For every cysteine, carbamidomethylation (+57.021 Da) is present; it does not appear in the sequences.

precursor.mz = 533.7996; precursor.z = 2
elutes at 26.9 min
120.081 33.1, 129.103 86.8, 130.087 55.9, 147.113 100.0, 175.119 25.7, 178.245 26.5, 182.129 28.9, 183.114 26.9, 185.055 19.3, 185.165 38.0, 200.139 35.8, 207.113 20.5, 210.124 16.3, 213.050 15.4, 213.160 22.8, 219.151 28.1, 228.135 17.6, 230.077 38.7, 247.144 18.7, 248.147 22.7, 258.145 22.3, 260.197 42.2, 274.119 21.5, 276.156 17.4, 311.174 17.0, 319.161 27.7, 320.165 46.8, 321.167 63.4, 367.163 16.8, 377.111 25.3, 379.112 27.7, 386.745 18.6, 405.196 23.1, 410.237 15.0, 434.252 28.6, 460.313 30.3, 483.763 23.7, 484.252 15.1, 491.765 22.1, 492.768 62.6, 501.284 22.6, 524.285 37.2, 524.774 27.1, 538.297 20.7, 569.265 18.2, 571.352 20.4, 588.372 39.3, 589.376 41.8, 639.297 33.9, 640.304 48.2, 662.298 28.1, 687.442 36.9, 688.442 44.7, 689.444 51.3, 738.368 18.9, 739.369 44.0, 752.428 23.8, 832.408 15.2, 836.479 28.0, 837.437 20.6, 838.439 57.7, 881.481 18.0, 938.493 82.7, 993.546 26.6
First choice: KGETIYSLR - 90%
Chemical formula: C47H79N13O15
Monoisotopic mass: 1065.5819 Da
Precursor error: +2.6 ppm
Share of listed intensity explained: 7%
Bond coverage: 4 of 8
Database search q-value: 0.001
From protein: Zinc metalloprotease (Moth_1042, Q2RJN3)
Residues: 48-56
Measured neutral mass: 1065.585 Da
Peak identities: {"938.493": "y8", "175.119": "y1", "752.428": "y6", "538.297": "y4"}
Another precursor seems to contribute: DNM(ox)VQTVIK/2 at m/z 532.28, with y1 147.113, b2 230.077, y2 260.197, b3 377.111, y4 460.313, y5 588.372, y6 687.442

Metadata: Species of origin: Moorella thermoacetica ATCC 39073. Experimental condition: strain: ATCC 39073. Proteolysis: trypsin. Acquisition details: instrument Orbitrap Fusion Lumos, fragmentation HCD.